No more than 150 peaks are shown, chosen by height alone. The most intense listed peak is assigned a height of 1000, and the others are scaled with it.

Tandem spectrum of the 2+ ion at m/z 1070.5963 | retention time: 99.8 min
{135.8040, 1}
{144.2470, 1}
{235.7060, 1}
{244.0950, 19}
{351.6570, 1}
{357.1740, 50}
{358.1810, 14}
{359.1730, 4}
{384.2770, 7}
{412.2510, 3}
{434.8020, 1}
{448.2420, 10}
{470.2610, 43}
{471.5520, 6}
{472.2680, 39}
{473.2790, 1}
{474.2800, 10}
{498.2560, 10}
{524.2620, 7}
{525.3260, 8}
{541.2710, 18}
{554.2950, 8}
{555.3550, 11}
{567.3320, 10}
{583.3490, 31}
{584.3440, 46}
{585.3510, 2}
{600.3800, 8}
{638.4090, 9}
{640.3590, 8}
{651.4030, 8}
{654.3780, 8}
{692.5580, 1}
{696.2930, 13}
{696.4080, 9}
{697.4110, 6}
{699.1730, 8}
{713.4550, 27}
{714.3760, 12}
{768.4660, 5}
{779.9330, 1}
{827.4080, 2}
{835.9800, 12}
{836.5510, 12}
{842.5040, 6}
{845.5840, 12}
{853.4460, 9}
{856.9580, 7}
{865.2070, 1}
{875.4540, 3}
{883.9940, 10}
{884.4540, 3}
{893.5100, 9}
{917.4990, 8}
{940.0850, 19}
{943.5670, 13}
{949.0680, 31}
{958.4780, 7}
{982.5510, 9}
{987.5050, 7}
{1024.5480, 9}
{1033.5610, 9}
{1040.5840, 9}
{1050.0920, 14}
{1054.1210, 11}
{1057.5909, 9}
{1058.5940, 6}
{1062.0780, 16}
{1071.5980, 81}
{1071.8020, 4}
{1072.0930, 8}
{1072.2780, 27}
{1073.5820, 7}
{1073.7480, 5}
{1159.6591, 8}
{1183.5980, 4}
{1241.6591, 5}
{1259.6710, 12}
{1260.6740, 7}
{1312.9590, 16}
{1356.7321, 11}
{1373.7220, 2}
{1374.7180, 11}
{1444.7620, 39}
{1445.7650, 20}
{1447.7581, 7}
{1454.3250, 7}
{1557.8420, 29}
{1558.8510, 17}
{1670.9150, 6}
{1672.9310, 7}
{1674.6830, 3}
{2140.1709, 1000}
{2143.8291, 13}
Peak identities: b2 (244.0950); b3 (357.1740); b3 iso1 (358.1810); b4 (470.2610); y4 (472.2680); b5 (583.3490); y5 (600.3800); y6 (713.4550); y13-NH3 2+ (714.3760); y15 2+ (835.9800); y7 (842.5040); y16-NH3 2+ (883.9940); y17 2+ (949.0680); b9 (982.5510); y9 (1057.5909); y9 iso1 (1058.5940); precursor-NH3 2+ (1062.0780); y11-H2O (1241.6591); y11 (1259.6710); y11 iso1 (1260.6740); y12 (1373.7220); y13 (1444.7620); y13 iso1 (1445.7650); y14 (1557.8420); y14 iso1 (1558.8510); y15 (1670.9150); precursor (2140.1709)
Assignment: NEIIILANTTNTELKDLPK (prob. 90%)
Formula: C94H162N24O32
Monoisotopic mass: 2139.1787 Da
Error: -0.3 ppm
Matched intensity: 71%
Bonds covered: 13 of 18
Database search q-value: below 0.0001
Protein match: Twinfilin-1 (TWF1, Q12792)
Location: 209-227
Observed mass: 2139.178 Da

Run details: The sample originates from Homo sapiens. The sample: material: esophageal biopsy. Peptides were produced with trypsin as the protease. Measurements were performed with timsTOF Pro 2 as the instrument.